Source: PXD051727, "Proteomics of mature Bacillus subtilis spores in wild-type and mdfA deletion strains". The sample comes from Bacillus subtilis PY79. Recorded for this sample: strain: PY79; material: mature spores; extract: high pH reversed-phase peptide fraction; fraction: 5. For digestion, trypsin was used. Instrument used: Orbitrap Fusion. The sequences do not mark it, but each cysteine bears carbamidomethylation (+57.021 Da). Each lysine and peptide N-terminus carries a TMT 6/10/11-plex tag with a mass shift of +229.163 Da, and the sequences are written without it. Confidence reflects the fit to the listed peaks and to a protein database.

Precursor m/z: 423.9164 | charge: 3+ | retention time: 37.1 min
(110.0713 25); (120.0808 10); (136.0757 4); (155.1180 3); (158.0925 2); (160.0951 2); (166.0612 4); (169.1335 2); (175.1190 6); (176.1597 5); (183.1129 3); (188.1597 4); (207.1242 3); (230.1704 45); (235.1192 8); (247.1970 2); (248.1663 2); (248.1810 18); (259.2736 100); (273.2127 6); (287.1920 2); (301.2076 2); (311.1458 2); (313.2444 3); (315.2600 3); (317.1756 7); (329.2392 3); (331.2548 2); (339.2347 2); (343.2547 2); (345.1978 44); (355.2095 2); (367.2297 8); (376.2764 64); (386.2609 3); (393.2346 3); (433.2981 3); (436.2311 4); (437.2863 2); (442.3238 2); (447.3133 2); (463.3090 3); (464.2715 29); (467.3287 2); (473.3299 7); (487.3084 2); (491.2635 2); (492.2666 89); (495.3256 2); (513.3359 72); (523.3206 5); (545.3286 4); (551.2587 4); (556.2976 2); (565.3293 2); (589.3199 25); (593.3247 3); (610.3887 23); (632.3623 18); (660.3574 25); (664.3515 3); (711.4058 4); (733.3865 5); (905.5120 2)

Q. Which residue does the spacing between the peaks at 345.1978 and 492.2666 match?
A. The gap is 147.0688, which matches phenylalanine (F), residue mass 147.0684.

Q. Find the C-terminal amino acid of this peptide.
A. K (lysine).

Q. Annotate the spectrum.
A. 376.2764 (y1 +K); 513.3359 (y2 +H); 610.3887 (y3 +P); 345.1978 (b1 +D); 492.2666 (b2 +F); 589.3199 (b3 +P); 660.3574 (b4 +A); 495.3256 (y2-H2O); 464.2715 (a2); 632.3623 (a4); 207.1242 (int. PH-CO); 235.1192 (int. PH); 110.0713 (H immonium); 120.0808 (F immonium); 230.1704 (whole tag)

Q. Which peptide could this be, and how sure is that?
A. DFPAPHK
Probability: 0.99